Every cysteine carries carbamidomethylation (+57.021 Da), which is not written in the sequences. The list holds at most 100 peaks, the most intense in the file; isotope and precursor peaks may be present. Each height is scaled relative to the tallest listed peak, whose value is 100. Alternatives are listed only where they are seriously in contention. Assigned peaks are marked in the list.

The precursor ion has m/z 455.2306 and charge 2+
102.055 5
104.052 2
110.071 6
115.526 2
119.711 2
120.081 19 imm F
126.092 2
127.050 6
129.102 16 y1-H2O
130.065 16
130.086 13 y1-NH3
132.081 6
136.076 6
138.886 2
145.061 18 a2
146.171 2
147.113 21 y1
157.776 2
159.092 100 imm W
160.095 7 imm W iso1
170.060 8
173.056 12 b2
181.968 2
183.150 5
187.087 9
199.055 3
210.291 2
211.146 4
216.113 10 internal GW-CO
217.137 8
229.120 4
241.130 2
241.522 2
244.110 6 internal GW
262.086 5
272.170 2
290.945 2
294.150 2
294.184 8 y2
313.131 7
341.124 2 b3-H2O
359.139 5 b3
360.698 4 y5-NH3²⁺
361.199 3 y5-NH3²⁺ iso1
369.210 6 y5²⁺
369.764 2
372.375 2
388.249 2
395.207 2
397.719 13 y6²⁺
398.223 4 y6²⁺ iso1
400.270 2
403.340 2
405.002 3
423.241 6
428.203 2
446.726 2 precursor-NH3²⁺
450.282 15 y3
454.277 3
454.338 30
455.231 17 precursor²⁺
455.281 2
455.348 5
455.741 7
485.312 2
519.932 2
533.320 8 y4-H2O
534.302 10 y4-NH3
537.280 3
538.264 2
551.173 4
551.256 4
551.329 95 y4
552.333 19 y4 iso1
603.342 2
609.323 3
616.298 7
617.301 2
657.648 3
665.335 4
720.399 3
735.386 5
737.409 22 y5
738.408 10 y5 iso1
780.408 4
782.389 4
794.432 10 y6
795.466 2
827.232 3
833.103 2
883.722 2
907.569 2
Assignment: DGWTRFK
Probability correct: 99%
Mass error: -4.2 ppm; Intensity explained: 65%; Neutral mass: 908.447 Da; Residues the ladder does not order: none

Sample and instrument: Sample from Homo sapiens. Enzymatic digestion was performed using trypsin. Fragmentation method: HCD.